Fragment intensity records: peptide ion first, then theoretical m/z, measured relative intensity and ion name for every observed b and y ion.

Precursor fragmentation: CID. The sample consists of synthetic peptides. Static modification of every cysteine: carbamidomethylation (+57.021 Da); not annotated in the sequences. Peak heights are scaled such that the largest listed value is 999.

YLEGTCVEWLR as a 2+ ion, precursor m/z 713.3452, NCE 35
	277.155: 450 = b(2)
	288.203: 250 = y(2)
	406.197: 230 = b(3)
	431.716: 40 = y(6)(2+)
	463.219: 50 = b(4)
	474.282: 599 = y(3)
	482.239: 100 = y(7)(2+)
	564.266: 180 = b(5)
	575.271: 529 = y(9)(2+)
	603.325: 599 = y(4)
	631.814: 140 = y(10)(2+)
	702.393: 330 = y(5)
	724.297: 20 = b(6)
	823.365: 140 = b(7)
	862.424: 589 = y(6)
	952.408: 110 = b(8)
	963.472: 240 = y(7)
	1020.493: 999 = y(8)
	1138.487: 120 = b(9)
	1149.536: 989 = y(9)
	1251.571: 210 = b(10)

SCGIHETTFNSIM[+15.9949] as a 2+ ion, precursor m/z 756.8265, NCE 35
	248.070: 20 = b(2)
	279.137: 190 = y(2)
	305.091: 10 = b(3)
	366.169: 170 = y(3)
	418.175: 70 = b(4)
	443.690: 40 = b(8)(2+)
	480.212: 210 = y(4)
	517.224: 20 = b(9)(2+)
	555.234: 90 = b(5)
	574.245: 110 = b(10)(2+)
	617.761: 270 = b(11)(2+)
	627.281: 220 = y(5)
	633.295: 80 = y(11)(2+)
	674.304: 270 = b(12)(2+)
	684.277: 180 = b(6)
	713.310: 50 = y(12)(2+)
	728.328: 320 = y(6)
	785.325: 260 = b(7)
	829.376: 60 = y(7)
	886.372: 290 = b(8)
	958.419: 50 = y(8)
	1033.441: 619 = b(9)
	1095.478: 100 = y(9)
	1147.484: 589 = b(10)
	1208.562: 10 = y(10)
	1234.516: 350 = b(11)
	1265.583: 90 = y(11)
	1347.600: 999 = b(12)

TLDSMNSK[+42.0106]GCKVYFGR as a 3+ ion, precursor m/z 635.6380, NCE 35
	215.139: 50 = b(2)
	330.166: 20 = b(3)
	493.747: 20 = y(8)(2+)
	542.272: 40 = y(4)
	548.238: 10 = b(5)
	578.800: 20 = y(9)(2+)
	622.316: 30 = y(10)(2+)
	679.338: 90 = y(11)(2+)
	682.321: 30 = b(12)(2+)
	744.858: 50 = y(12)(2+)
	788.374: 130 = y(13)(2+)
	837.387: 70 = b(14)(2+)
	845.887: 999 = y(14)(2+)
	902.429: 10 = y(15)(2+)

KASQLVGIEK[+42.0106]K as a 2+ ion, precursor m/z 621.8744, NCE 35
	264.661: 20 = b(5)(2+)
	287.171: 60 = b(3)
	317.218: 999 = y(2)
	358.221: 10 = y(6)(2+)
	399.248: 50 = b(8)(2+)
	414.763: 20 = y(7)(2+)
	415.230: 110 = b(4)
	446.261: 270 = y(3)
	463.769: 480 = b(9)(2+)
	522.308: 50 = y(9)(2+)
	528.314: 470 = b(5)
	548.822: 80 = b(10)(2+)
	557.827: 370 = y(10)(2+)
	559.345: 200 = y(4)
	616.366: 729 = y(5)
	627.382: 60 = b(6)
	684.404: 80 = b(7)
	715.435: 649 = y(6)
	797.488: 480 = b(8)
	828.519: 360 = y(7)
	926.531: 829 = b(9)
	956.578: 130 = y(8)
	1043.609: 719 = y(9)
	1096.636: 619 = b(10)
	1114.647: 629 = y(10)

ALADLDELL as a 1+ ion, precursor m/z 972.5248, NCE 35
	371.193: 20 = b(4)
	484.277: 70 = b(5)
	599.304: 80 = b(6)
	602.340: 10 = y(5)
	717.367: 20 = y(6)
	728.346: 420 = b(7)
	788.404: 50 = y(7)
	841.430: 999 = b(8)

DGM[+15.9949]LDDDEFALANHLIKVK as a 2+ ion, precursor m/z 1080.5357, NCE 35
	320.091: 20 = b(3)
	374.276: 80 = y(3)
	433.175: 10 = b(4)
	487.360: 50 = y(4)
	518.337: 110 = y(9)(2+)
	548.202: 60 = b(5)
	600.444: 80 = y(5)
	627.390: 20 = y(11)(2+)
	663.229: 40 = b(6)
	691.911: 30 = y(12)(2+)
	737.503: 110 = y(6)
	749.425: 80 = y(13)(2+)
	778.256: 70 = b(7)
	780.817: 10 = b(14)(2+)
	806.938: 340 = y(14)(2+)
	837.359: 20 = b(15)(2+)
	851.546: 150 = y(7)
	864.452: 90 = y(15)(2+)
	893.901: 40 = b(16)(2+)
	907.299: 60 = b(8)
	920.994: 80 = y(16)(2+)
	922.583: 350 = y(8)
	957.949: 50 = b(17)(2+)
	1007.483: 480 = b(18)(2+)
	1023.022: 999 = y(18)(2+)
	1035.667: 280 = y(9)
	1054.367: 110 = b(9)
	1106.704: 180 = y(10)
	1125.404: 60 = b(10)
	1238.488: 80 = b(11)
	1253.773: 130 = y(11)
	1309.525: 40 = b(12)
	1382.815: 240 = y(12)
	1423.568: 20 = b(13)
	1497.842: 150 = y(13)
	1560.627: 20 = b(14)
	1612.869: 60 = y(14)
	1673.711: 70 = b(15)
	1727.896: 30 = y(15)
	1786.795: 160 = b(16)
	1914.890: 20 = b(17)

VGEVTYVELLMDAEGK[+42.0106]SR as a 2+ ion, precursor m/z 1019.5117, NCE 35
	385.208: 20 = b(4)
	432.257: 140 = y(3)
	486.256: 20 = b(5)
	489.278: 470 = y(4)
	618.321: 350 = y(5)
	649.319: 80 = b(6)
	689.358: 340 = y(6)
	695.356: 10 = y(12)(2+)
	748.388: 120 = b(7)
	776.887: 10 = y(13)(2+)
	804.385: 759 = y(7)
	827.411: 20 = y(14)(2+)
	876.945: 40 = y(15)(2+)
	877.430: 110 = b(8)
	888.940: 20 = b(16)(2+)
	932.456: 20 = b(17)(2+)
	935.425: 999 = y(8)
	941.467: 10 = y(16)(2+)
	969.977: 50 = y(17)(2+)
	990.514: 280 = b(9)
	1048.509: 480 = y(9)
	1103.598: 460 = b(10)
	1161.593: 230 = y(10)
	1234.639: 230 = b(11)
	1290.636: 430 = y(11)
	1349.666: 130 = b(12)
	1389.704: 220 = y(12)
	1420.703: 130 = b(13)
	1549.745: 200 = b(14)
	1552.768: 100 = y(13)
	1606.767: 70 = b(15)
	1653.815: 70 = y(14)
	1776.872: 180 = b(16)
	1863.904: 30 = b(17)

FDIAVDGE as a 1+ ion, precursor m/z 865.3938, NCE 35
	263.103: 20 = b(2)
	320.109: 60 = y(3)
	376.187: 50 = b(3)
	419.177: 410 = y(4)
	447.224: 190 = b(4)
	490.214: 170 = y(5)
	546.292: 999 = b(5)
	603.298: 120 = y(6)
	661.319: 160 = b(6)
	718.341: 340 = b(7)

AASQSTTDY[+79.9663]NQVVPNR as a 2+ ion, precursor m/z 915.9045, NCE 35
	289.162: 10 = y(2)
	386.215: 839 = y(3)
	485.283: 340 = y(4)
	546.252: 10 = b(6)
	584.352: 60 = y(5)
	647.299: 10 = b(7)
	712.410: 30 = y(6)
	762.326: 20 = b(8)
	801.351: 40 = y(13)(2+)
	826.453: 60 = y(7)
	844.867: 50 = y(14)(2+)
	1005.356: 10 = b(9)
	1069.483: 50 = y(8)
	1119.399: 20 = b(10)
	1184.510: 60 = y(9)
	1247.458: 40 = b(11)
	1285.557: 100 = y(10)
	1346.526: 250 = b(12)
	1386.605: 30 = y(11)
	1445.594: 999 = b(13)
	1473.637: 40 = y(12)
	1656.690: 10 = b(15)

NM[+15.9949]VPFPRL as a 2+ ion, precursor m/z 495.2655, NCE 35
	262.086: 380 = b(2)
	315.192: 20 = y(5)(2+)
	361.154: 430 = b(3)
	385.256: 70 = y(3)
	429.718: 30 = b(7)(2+)
	438.244: 10 = y(7)(2+)
	532.324: 20 = y(4)
	605.275: 30 = b(5)
	629.377: 999 = y(5)
	728.445: 220 = y(6)

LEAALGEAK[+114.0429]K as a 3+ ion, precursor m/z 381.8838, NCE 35
	147.113: 20 = y(1)
	230.648: 40 = y(3)(2+)
	243.134: 330 = b(2)
	295.169: 30 = y(4)(2+)
	314.171: 50 = b(3)
	323.680: 150 = y(5)(2+)
	385.208: 20 = b(4)
	389.251: 70 = y(2)
	415.740: 80 = y(7)(2+)
	451.259: 999 = y(8)(2+)
	460.288: 210 = y(3)
	498.292: 70 = b(5)
	499.269: 30 = b(9)(2+)
	515.780: 500 = y(9)(2+)
	555.314: 50 = b(6)
	589.330: 60 = y(4)
	646.352: 140 = y(5)
	684.356: 50 = b(7)
	755.393: 20 = b(8)
	759.436: 30 = y(6)